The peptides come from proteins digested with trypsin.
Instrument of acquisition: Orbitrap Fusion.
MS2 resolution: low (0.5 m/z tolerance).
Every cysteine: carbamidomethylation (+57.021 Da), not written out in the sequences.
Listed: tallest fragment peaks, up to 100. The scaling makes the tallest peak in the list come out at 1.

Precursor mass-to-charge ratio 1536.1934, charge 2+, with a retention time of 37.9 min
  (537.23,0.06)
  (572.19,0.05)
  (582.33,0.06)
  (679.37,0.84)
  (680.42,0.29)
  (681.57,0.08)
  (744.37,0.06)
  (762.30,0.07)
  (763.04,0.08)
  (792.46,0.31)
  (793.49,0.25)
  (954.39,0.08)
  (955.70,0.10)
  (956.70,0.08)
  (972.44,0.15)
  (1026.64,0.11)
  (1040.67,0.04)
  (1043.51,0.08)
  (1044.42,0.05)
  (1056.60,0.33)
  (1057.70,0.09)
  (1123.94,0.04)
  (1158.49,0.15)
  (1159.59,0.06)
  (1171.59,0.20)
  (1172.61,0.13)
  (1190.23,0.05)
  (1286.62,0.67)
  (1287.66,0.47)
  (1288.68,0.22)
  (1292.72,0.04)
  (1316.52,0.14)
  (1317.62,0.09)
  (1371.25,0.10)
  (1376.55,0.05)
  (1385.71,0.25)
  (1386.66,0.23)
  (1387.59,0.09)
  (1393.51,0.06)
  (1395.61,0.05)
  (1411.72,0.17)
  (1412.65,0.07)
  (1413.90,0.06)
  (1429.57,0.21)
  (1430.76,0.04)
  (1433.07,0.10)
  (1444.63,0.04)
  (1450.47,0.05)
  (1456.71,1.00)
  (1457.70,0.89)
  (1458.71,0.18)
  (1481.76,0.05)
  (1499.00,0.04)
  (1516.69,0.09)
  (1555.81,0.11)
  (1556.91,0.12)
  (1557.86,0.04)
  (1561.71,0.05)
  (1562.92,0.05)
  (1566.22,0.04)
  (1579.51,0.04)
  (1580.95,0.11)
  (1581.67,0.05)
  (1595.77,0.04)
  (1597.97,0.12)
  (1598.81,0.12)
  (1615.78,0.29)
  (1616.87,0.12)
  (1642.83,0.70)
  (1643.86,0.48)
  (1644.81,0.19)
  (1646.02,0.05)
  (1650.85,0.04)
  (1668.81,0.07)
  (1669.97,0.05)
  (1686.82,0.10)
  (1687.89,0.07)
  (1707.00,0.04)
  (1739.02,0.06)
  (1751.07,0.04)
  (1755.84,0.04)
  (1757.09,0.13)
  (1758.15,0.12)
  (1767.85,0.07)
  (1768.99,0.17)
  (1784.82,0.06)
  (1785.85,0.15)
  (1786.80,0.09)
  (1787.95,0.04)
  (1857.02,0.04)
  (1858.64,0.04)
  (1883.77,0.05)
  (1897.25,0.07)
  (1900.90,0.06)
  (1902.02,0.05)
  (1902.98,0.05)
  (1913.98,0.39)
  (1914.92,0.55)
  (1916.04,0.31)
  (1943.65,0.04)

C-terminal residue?
Arginine (R).

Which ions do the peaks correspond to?
582.33 is y4 | 679.37 is y5 +P | 792.46 is y6 +L | 955.70 is y7 +Y | 1056.60 is y8 +T | 1171.59 is y9 +D | 1286.62 is y10 +D | 1385.71 is y11 +V | 1456.71 is y12 +A | 1555.81 is y13 +V | 1642.83 is y14 +S | 1755.84 is y15 +L | 1857.02 is y16 +T | 1913.98 is y17 +G | 1371.25 is y25^2 | 762.30 is b8 | 972.44 is b10 +PI | 1043.51 is b11 +A | 1158.49 is b12 +D | 1316.52 is b14 +GT | 1429.57 is b15 +L | 1516.69 is b16 +S | 1615.78 is b17 +V | 1686.82 is b18 +A | 1785.85 is b19 +V | 1900.90 is b20 +D | 744.37 is b8-H2O | 954.39 is b10-H2O | 1411.72 is b15-H2O | 1668.81 is b18-H2O | 1767.85 is b19-H2O | 1883.77 is b20-NH3 | 680.42 is y5 isotope | 1044.42 is b11 isotope | 1057.70 is y8 isotope | 1159.59 is b12 isotope | 1172.61 is y9 isotope | 1287.66 is y10 isotope | 1317.62 is b14 isotope | 1386.66 is y11 isotope | 1430.76 is b15 isotope | 1457.70 is y12 isotope | 1556.91 is y13 isotope | 1616.87 is b17 isotope | 1643.86 is y14 isotope | 1669.97 is b18-H2O isotope | 1687.89 is b18 isotope | 1786.80 is b19 isotope | 1902.02 is b20 isotope | 1914.92 is y17 isotope

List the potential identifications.
GDSASNDDPIADGTLSVAVDDTYLPMEFR
Reliability: confident

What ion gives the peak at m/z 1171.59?
mz=1171.59; ion=y9; description=the last 9 residues (DTYLPMEFR), charge 1+

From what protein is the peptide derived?
Amino acid ABC transporter substrate-binding protein (B2M23_15630, A0AAC9W486), residues 29 to 57 (not unique: other genes encoding it, 2).